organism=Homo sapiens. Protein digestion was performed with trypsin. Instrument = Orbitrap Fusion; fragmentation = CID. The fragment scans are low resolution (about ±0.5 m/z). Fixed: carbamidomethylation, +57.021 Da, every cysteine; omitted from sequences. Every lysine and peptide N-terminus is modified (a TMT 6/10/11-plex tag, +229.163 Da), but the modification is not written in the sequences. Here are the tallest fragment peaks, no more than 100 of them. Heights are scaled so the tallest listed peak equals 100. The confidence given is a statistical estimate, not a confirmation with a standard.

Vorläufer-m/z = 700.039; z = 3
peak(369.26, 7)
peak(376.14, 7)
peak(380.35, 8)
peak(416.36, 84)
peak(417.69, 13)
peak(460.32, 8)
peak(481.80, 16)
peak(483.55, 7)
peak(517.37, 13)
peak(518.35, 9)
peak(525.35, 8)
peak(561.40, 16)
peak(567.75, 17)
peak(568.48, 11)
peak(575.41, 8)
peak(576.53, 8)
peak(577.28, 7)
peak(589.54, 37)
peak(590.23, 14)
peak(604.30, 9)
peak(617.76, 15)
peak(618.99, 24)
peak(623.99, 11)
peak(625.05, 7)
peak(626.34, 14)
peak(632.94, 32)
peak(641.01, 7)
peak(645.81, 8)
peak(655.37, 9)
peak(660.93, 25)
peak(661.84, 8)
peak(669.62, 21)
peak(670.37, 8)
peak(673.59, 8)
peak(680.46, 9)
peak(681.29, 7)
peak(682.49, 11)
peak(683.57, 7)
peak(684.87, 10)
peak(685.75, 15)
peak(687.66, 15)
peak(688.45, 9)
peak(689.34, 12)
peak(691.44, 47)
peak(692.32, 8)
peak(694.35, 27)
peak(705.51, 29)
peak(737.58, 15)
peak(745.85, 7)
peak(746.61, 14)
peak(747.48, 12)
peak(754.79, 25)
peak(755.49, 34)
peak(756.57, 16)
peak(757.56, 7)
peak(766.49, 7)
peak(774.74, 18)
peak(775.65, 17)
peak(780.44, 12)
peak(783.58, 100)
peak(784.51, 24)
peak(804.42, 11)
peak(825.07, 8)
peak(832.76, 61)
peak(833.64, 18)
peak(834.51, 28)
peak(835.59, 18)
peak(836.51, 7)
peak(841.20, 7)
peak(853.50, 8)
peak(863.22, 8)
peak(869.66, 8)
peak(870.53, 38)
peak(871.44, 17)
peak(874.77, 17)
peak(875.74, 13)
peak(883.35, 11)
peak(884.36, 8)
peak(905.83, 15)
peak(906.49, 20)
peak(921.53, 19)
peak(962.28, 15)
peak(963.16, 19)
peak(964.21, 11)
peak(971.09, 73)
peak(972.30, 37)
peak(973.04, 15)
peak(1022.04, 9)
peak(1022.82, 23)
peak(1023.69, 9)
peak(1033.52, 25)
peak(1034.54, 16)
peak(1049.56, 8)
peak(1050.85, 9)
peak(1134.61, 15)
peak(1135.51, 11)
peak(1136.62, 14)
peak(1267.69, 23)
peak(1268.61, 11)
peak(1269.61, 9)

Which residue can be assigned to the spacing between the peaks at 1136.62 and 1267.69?
The difference is 131.07, which corresponds to methionine (M), residue mass 131.04.

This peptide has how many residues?
The peptide is 14 residues long.

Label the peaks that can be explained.
y6 = 737.58 | y6++ = 369.26 | y7 +P = 834.51 | y7++ = 417.69 | y8 +S = 921.53 | y10 +SQ = 1136.62 | y11 +M = 1267.69 | y13++ +KD = 870.53 | b3++ +EKD = 416.36 | b4++ +M = 481.80 | b6++ +SQ = 589.54 | b7++ +S = 632.94 | b11++ = 832.76 | b10-H2O++ = 766.49 | y9++ or b5++ = 525.35 | y9 or b5 = 1049.56 | precursor-H2O+++ = 694.35 | y7 isotope = 835.59 | y11 isotope = 1268.61

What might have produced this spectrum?
EKDMSQSPTSNFIR (confidence 99%)

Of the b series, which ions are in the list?
b3, b4, b6, b7 and b11.

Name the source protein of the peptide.
Dedicator of cytokinesis protein 10 (DOCK10, Q96BY6), residues 871 to 884.